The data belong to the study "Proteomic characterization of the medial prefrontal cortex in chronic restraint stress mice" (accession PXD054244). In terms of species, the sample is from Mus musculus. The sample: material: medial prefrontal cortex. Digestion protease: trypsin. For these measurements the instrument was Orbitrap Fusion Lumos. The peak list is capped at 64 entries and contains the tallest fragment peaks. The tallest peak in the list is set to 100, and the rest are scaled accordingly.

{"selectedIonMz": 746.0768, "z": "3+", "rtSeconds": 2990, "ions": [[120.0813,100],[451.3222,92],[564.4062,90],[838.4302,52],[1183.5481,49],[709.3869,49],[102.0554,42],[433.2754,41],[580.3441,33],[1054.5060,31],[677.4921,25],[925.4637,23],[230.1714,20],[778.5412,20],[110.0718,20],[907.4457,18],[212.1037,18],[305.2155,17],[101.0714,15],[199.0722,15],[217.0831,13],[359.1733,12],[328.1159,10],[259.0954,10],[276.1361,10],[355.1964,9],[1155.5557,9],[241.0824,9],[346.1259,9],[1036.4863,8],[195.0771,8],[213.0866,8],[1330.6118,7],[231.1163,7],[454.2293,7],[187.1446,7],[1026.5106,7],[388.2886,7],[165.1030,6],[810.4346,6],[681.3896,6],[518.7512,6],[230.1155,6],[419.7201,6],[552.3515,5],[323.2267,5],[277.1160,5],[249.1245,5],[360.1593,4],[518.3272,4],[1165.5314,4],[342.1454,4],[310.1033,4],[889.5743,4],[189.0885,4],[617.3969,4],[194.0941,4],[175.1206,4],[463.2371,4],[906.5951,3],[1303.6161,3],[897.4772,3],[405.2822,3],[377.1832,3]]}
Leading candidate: (tmtpro)-QFEESEEFQTLLK(tmtpro) (prob. 99%)
Modified residues: a TMTpro tag on the N-terminus and a TMTpro tag on K13
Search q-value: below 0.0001
From protein: BMP/retinoic acid-inducible neural-specific protein 2 (Brinp2, Q6DFY8)
Protein positions: 333-345
Measured neutral mass: 2235.209 Da
Matched peaks: 101.0714 = immonium Q; 102.0554 = immonium E; 120.0813 = immonium F; 189.0885 = internal-ES-CO; 199.0722 = internal-ES-H2O; 212.1037 = internal-QT-H2O; 217.0831 = internal-ES; 230.1155 = internal-QT; 241.0824 = internal-EE-H2O; 259.0954 = internal-EE; 276.1361 = internal-FQ; 305.2155 = cleaved tag; 328.1159 = internal-EES-H2O; 346.1259 = internal-EES; 359.1733 = internal-FQT-H2O; 377.1832 = internal-FQT; 405.2822 = a1; 433.2754 = b1; 451.3222 = y1; 518.3272 = y6-H2O²⁺; 552.3515 = a2; 564.4062 = y2; 580.3441 = b2; 677.4921 = y3; 681.3896 = a3; 709.3869 = b3; 778.5412 = y4; 810.4346 = a4; 838.4302 = b4; 889.5743 = y5-NH3; 906.5951 = y5; 907.4457 = b5-H2O; 925.4637 = b5; 1026.5106 = a6; 1036.4863 = b6-H2O; 1054.5060 = b6; 1155.5557 = a7; 1165.5314 = b7-H2O; 1183.5481 = b7; 1330.6118 = b8